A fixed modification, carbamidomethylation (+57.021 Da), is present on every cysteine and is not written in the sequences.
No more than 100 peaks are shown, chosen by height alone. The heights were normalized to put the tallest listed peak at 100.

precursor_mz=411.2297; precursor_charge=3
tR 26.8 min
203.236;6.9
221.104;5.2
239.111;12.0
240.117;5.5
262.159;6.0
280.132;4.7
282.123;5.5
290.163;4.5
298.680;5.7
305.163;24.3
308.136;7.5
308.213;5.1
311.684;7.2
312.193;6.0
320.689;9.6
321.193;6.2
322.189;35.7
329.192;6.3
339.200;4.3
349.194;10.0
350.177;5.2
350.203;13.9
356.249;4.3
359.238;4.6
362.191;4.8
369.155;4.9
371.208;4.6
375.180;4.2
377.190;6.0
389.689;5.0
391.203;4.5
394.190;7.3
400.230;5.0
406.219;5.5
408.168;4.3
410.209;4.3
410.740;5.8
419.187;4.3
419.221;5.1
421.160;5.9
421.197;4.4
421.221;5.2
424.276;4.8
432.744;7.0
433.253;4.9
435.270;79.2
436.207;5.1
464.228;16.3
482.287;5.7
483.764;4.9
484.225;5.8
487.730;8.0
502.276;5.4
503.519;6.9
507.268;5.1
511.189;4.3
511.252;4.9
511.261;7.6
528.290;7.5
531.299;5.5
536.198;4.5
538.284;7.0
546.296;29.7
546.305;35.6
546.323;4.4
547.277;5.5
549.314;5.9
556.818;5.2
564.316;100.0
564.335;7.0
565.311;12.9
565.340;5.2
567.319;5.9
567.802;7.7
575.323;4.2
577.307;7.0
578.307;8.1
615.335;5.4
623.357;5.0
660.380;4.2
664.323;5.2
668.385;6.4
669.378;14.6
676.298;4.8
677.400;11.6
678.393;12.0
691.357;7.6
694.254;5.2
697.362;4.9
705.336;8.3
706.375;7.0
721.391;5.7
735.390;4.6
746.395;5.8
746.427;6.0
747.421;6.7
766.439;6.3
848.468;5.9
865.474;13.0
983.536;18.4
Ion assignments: 322.189 (y2); 435.270 (y3); 564.316 (y4); 677.400 (y5); 339.200 (y5 2+); 865.474 (y7); 433.253 (y7 2+); 668.385 (b6); 305.163 (y2-NH3); 546.305 (y4-H2O); 547.277 (y4-NH3); 660.380 (y5-NH3); 746.427 (y6-H2O); 747.421 (y6-NH3); 848.468 (y7-NH3); 556.818 (y9-H2O 2+); 349.194 (b3-H2O); 350.177 (b3-NH3)
Assignment: TKHTSLELFR, 99%
PTMs: none
Error: -3.9 ppm
Backbone bonds with an ion: 5 of 9
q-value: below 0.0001
Source protein: Uridine phosphorylase (D1632_10010, A0A3M7LD01)
Order not fixed by the main ion series: T1-H3, T4-S5, F9-R10

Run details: Material from Chryseobacterium nematophagum was analysed. Experimental condition: material: culture supernatant (secreted proteins); time: overnight culture; extract: TCA precipitation. Digestion was done with trypsin. The measurements were made on timsTOF HT.